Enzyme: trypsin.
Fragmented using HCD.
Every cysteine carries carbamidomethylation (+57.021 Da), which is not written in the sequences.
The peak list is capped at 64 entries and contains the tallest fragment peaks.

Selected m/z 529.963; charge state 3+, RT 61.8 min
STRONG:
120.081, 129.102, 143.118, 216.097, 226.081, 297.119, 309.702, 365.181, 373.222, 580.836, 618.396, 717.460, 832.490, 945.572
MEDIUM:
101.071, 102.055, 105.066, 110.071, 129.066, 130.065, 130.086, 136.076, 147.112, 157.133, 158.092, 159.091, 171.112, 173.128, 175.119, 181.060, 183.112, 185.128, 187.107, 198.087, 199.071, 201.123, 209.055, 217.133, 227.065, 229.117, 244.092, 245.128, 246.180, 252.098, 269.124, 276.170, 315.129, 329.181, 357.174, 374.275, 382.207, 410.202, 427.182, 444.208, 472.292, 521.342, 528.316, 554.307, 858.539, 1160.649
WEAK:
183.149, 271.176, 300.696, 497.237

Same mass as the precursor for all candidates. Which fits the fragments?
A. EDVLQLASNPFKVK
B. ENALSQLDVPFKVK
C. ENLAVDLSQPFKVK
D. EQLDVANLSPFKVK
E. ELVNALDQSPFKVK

Pick B, ENALSQLDVPFKVK. b and y ions matched: 6 for A, 12 for B, 10 for C, 6 for D and 6 for E.

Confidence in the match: firm, 99%
Marked peaks: imm Q at 101.071 | a1 at 102.055 | imm F at 120.081 | y1-H2O at 129.102 | y1-NH3 at 130.086 | y1 at 147.112 | internal AL-CO at 157.133 | internal LS-CO at 173.128 | internal LS-H2O at 183.112 | internal AL at 185.128 | internal LS at 201.123 | a2 at 216.097 | internal PF-CO at 217.133 | b2-H2O at 226.081 | b2-NH3 at 227.065 | internal LD at 229.117 | b2 at 244.092 | internal PF at 245.128 | y2 at 246.180 | internal FK at 276.170 | b3-H2O at 297.119 | y5++ at 309.702 | b3 at 315.129 | internal LSQ at 329.181 | internal QLD at 357.174 | internal PFK at 373.222 | y3 at 374.275 | b4-H2O at 410.202 | internal SQLD at 444.208 | internal VPFK at 472.292 | b5-H2O at 497.237 | y4 at 521.342 | y9-H2O++ at 528.316 | y10++ at 580.836 | y5 at 618.396 | y6 at 717.460 | y7 at 832.490 | y8 at 945.572